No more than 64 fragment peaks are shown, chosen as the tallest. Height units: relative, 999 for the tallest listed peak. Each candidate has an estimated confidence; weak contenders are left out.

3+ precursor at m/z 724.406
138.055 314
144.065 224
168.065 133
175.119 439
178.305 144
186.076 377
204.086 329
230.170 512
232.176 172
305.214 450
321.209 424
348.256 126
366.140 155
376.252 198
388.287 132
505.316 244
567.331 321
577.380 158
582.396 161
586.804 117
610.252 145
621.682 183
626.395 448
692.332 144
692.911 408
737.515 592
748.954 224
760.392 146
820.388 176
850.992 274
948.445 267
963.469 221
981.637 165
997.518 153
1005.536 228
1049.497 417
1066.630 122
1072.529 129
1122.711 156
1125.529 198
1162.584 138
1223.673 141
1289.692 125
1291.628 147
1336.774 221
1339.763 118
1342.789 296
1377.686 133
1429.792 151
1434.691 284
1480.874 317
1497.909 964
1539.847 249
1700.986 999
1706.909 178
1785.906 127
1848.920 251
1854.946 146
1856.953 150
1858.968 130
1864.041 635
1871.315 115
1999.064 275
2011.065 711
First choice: [TMTpro]-K[TMTpro]GSQITQQSTNQSR
Estimated probability: 0.99
Alternatives: none
Modifications: a TMTpro tag on the N-terminus and a TMTpro tag on K1 | Molecular formula: C77[13C]14H157N25[15N]4O31 | Calculated mass: 2170.1951 Da | Share of listed intensity explained: 20% | Backbone bonds with an ion: 7 of 13 | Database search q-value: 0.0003 | Protein: Cyclin-dependent kinase 9 (Cdk9, Q99J95) | Protein's organism: Mus musculus | Neutral mass: 2170.196 Da | Order taken from the database: G2-Q4, S9-S13
Fragment ions:
m/z 737.515: b1
m/z 305.214: cleaved tag
m/z 175.119: y1
m/z 1049.497: y9
m/z 1434.691: y13
m/z 948.445: y8
m/z 505.316: b4^2
m/z 820.388: y7
m/z 1122.711: b5
m/z 692.332: y6
m/z 1162.584: y10

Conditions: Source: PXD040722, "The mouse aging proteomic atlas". Sample organism: Mus musculus. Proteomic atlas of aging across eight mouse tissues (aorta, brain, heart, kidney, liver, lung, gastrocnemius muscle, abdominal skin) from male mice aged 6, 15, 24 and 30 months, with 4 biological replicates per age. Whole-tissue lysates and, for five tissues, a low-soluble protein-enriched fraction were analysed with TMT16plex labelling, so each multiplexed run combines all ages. Recorded for this sample: strain: C57BL/6J; genotype: wild type; mixed in run: ages 6, 15, 24 and 30 months. Digested with trypsin. These spectra were measured on Orbitrap Fusion Lumos.